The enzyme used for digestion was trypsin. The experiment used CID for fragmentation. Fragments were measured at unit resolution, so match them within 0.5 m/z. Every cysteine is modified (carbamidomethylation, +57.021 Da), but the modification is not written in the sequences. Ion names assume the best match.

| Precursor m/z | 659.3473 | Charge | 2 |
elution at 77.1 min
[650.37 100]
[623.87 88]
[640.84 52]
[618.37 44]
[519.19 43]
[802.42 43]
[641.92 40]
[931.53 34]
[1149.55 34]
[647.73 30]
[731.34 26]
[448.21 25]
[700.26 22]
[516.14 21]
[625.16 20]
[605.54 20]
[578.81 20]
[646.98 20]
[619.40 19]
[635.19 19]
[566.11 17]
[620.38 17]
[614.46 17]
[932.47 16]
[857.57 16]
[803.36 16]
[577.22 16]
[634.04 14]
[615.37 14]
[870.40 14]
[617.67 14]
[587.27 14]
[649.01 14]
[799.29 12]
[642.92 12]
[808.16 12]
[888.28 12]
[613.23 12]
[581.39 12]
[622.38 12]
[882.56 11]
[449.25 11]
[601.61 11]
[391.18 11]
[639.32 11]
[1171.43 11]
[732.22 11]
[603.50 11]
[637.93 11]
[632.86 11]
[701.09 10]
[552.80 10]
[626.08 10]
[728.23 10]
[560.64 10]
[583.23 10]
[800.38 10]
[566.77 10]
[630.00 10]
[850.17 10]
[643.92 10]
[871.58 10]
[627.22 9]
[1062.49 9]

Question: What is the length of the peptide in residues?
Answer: Length: 13 residues.

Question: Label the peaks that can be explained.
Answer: 391.18 (y3), 448.21 (y4), 516.14 (b5), 519.19 (y5), 587.27 (b6), 618.37 (y6), 619.40 (y6 isotope), 623.87 (y12++), 650.37 (precursor-H2O++), 700.26 (b7), 701.09 (b7 isotope), 731.34 (y7), 732.22 (y7 isotope), 799.29 (b8), 802.42 (y8), 803.36 (y8 isotope), 870.40 (b9), 871.58 (b9 isotope), 931.53 (y9), 932.47 (y9 isotope), 1062.49 (y10), 1149.55 (y11), 1171.43 (b12)

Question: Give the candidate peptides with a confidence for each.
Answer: APSMEALVAGMLK
Probability: 99%
Could also be: n/a

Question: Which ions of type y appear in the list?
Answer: y3, y4, y5, y6, y7, y8, y9, y10, y11 and y12.

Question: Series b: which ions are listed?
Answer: b5, b6, b7, b8, b9 and b12.

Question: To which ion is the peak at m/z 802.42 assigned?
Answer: The peak at m/z 802.42 is y8: the last 8 residues (ALVAGMLK), charge 1+.